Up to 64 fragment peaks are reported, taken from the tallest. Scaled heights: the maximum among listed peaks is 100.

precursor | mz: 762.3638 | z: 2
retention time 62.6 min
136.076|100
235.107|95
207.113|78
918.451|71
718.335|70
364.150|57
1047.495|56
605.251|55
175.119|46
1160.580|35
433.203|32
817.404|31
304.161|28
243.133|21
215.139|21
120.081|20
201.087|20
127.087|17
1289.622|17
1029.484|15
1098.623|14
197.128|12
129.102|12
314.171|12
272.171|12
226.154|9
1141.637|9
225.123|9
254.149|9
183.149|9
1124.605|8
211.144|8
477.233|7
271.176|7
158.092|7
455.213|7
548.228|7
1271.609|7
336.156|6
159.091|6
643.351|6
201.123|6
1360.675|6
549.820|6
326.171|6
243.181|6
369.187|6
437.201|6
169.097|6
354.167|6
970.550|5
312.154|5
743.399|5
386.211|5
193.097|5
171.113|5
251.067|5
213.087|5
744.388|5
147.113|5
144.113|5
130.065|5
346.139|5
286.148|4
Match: YAELETVLGDEER
How sure: confident, 99%
Mods: none
Molecular formula: C65H102N16O26
Precursor mass error: -1.4 ppm
Backbone bonds with an ion: 11 of 12
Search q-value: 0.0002
From protein: Crooked neck protein (PTSG_07502, F2UIX0)
Location: 475-487
Taxon: Salpingoeca rosetta
Neutral mass: 1522.713 Da
Stretches of unproven order: Y1-A2
Annotation:
136.076|100 <Imm-Y>
235.107|95 <b2>
207.113|78 <a2>
918.451|71 <y8>
718.335|70 <y6>
364.150|57 <b3>
1047.495|56 <y9>
605.251|55 <y5>
175.119|46 <y1>
1160.580|35 <y10>
433.203|32 <y3>
817.404|31 <y7>
304.161|28 <y2>
243.133|21 <int EL>
215.139|21 <int EL-CO>
120.081|20 <?>
201.087|20 <int AE>
127.087|17 <?>
1289.622|17 <y11>
1029.484|15 <y9-H2O>
1098.623|14 <?>
197.128|12 <?>
129.102|12 <?>
314.171|12 <int AEL>
272.171|12 <?>
226.154|9 <?>
1141.637|9 <?>
225.123|9 <int EL-H2O>
254.149|9 <?>
183.149|9 <?>
1124.605|8 <?>
211.144|8 <?>
477.233|7 <b4>
271.176|7 <?>
158.092|7 <y1-NH3>
455.213|7 <?>
548.228|7 <y4>
1271.609|7 <y11-H2O>
336.156|6 <a3>
159.091|6 <?>
643.351|6 <?>
201.123|6 <int TV>
1360.675|6 <?>
549.820|6 <?>
326.171|6 <?>
243.181|6 <?>
369.187|6 <?>
437.201|6 <?>
169.097|6 <?>
354.167|6 <?>
970.550|5 <?>
312.154|5 <?>
743.399|5 <?>
386.211|5 <?>
193.097|5 <?>
171.113|5 <int LG>
251.067|5 <?>
213.087|5 <?>
744.388|5 <?>
147.113|5 <?>
144.113|5 <?>
130.065|5 <?>
346.139|5 <b3-H2O>
286.148|4 <y2-H2O>

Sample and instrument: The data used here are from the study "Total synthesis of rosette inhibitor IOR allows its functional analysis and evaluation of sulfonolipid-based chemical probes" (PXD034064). Protease: trypsin.